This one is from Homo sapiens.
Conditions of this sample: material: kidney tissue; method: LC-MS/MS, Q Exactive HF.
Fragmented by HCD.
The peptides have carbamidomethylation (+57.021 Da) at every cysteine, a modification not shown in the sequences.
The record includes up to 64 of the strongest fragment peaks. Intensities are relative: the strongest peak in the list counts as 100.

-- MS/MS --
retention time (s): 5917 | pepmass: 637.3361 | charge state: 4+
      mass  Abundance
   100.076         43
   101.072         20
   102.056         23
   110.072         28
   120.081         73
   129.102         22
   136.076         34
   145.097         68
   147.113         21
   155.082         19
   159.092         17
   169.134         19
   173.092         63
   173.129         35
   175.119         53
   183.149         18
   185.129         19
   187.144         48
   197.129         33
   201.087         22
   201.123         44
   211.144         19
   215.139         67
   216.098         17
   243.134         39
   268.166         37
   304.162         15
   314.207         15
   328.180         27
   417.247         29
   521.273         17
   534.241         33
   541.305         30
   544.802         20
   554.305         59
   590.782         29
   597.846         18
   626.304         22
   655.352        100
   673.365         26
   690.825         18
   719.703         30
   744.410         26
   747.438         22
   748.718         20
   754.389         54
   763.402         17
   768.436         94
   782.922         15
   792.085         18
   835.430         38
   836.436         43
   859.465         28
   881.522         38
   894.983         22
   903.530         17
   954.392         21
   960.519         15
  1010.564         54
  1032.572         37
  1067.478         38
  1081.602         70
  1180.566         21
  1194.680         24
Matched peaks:
| m/z | ion |
|---|---|
| 175.119 | y(1) +R |
| 304.162 | y(2) +E |
| 417.247 | y(3) +L |
| 554.305 | y(4) +H |
| 655.352 | y(5) +T |
| 328.180 | y(5)^2 |
| 768.436 | y(6) +L |
| 881.522 | y(7) +L |
| 1010.564 | y(8) +E |
| 1081.602 | y(9) +A |
| 541.305 | y(9)^2 |
| 1194.680 | y(10) +L |
| 597.846 | y(10)^2 |
| 894.983 | y(15)^2 |
| 754.389 | y(19)^3 |
| 792.085 | y(20)^3 +L |
| 173.092 | b(2) +AT |
| 155.082 | b(2)-18 |
| 268.166 | b(3)-18 |
| 145.097 | a(2) |
| 173.129 | LS-28 internal |
| 185.129 | LA internal |
| 187.144 | TL-28 internal |
| 197.129 | TL-18 internal |
| 201.087 | AE internal |
| 201.123 | LS internal |
| 215.139 | TL internal |
| 216.098 | SQ internal |
| 243.134 | EL internal |
| 101.072 | Imm-Q |
| 102.056 | Imm-E |
| 110.072 | Imm-H |
Match: ATLSQEQHSQELLAELLTHLER
Certainty: firm
Precursor error: +0.7 ppm
Share of listed intensity explained: 61%
Backbone bonds with an ion: 13 of 21
Organism: Homo sapiens
Precursor neutral mass: 2545.315 Da